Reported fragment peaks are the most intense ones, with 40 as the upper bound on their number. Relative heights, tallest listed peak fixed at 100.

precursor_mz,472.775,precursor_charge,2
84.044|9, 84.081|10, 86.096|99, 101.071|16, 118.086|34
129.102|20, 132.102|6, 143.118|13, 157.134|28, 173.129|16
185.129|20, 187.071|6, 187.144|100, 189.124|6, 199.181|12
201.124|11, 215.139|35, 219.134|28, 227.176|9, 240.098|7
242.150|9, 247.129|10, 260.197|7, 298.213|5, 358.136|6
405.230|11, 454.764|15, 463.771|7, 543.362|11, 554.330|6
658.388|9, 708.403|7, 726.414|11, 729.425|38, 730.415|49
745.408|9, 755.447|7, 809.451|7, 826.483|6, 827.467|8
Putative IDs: {"ALIQQATTV": "very strong"}
Calculated monoisotopic mass: 943.5338 Da; Matched intensity: 41%; Cleavages seen: 5 of 8; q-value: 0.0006; From protein: Large ribosomal subunit protein uL6 (RPL9, P32969); Residues: 159-167; Order not fixed by the main ion series: A1-L2, A6-T7
Interpreted peaks: 118.086 (y1), 219.134 (y2), 185.129 (b2), 298.213 (b3), 554.330 (b5), 726.414 (b7), 827.467 (b8), 201.124 (y2-H2O), 708.403 (b7-H2O), 809.451 (b8-H2O), 157.134 (a2), 463.771 (precursor-H2O++), 84.044 (imm(Q-NH3)), 86.096 (imm(L/I)), 101.071 (imm(Q))

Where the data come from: Organism: Homo sapiens. The sample: run type: fraction series; strain: SK-N-MC expressing HLA-A*02:01; material: cells; health: Ewing sarcoma; treatment: interferon gamma; dose: 100 IU/mL; time: 24 h; extract: HLA class I peptides (bb7.2 immunoprecipitation); fraction: 9. Measurement was carried out with no protease digestion. Fragment spectra were generated by HCD and measured on Orbitrap Fusion.